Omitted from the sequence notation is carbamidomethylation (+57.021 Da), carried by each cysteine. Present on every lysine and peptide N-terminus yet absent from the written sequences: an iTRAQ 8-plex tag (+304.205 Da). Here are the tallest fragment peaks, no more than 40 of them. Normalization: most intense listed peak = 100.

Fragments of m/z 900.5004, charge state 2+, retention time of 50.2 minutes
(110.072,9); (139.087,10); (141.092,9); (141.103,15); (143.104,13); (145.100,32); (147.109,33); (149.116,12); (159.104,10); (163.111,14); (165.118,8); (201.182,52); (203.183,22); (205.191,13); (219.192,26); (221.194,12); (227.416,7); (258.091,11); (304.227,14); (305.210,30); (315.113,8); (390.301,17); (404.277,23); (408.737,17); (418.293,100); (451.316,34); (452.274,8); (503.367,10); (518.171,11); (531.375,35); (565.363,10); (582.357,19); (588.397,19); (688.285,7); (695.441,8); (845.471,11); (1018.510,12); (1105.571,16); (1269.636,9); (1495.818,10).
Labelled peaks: y1 at 451.32; y2 at 582.36; y3 at 695.44; y8 at 1269.64; b1 at 418.29; b2 at 531.38; b3 at 588.40; b5 at 845.47; b7 at 1105.57; a1 at 390.30; int(GPC) at 315.11; int(PCME) at 518.17; cleaved tag at 305.21
Rank 1: LLGPCMEIMK (99%)
PTMs: only the fixed ones; Formula: C65[13C]14H138N18[15N]2O20S3; Precursor error: -5.9 ppm; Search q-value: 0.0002; Observed mass: 1798.986 Da; Residues the ladder does not order: P4-C5, M6-E7

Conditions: The sample originates from Capra hircus. Sample conditions: strain: Anhui white goat; material: ovary; itraq mix: prepubertal and pubertal ovaries. The sample was digested using trypsin. Instrument of acquisition: Q Exactive HF.